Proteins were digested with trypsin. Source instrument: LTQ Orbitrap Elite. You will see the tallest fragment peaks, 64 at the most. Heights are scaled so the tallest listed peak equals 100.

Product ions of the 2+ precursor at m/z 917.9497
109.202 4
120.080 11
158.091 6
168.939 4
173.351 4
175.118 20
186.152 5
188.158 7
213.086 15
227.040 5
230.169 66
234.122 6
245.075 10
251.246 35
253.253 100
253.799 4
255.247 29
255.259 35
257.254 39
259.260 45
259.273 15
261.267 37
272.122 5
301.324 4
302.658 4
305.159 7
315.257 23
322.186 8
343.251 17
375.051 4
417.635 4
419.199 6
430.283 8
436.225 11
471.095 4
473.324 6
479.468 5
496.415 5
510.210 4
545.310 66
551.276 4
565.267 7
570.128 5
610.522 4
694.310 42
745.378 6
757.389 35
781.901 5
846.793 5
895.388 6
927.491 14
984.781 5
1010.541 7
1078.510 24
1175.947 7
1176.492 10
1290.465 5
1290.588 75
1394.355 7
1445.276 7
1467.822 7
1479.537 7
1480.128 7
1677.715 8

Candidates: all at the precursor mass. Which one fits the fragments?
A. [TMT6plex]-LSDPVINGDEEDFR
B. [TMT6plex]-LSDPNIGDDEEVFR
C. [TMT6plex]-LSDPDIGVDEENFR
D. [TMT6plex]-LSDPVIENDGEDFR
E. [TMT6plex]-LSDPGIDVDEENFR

C. A count of matched b and y ions gives 6 for A, 6 for B, 12 for C, 6 for D and 10 for E.

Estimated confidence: confident
What each peak is: 120.080 -> imm(F), 158.091 -> y1-NH3, 175.118 -> y1, 230.169 -> tag ion, 272.122 -> int. GVD, 305.159 -> y2-NH3, 315.257 -> a1, 322.186 -> y2, 343.251 -> b1, 419.199 -> y3-NH3, 430.283 -> b2, 436.225 -> y3, 545.310 -> b3, 565.267 -> y4, 694.310 -> y5, 757.389 -> b5, 927.491 -> b7, 1078.510 -> y9, 1290.588 -> y11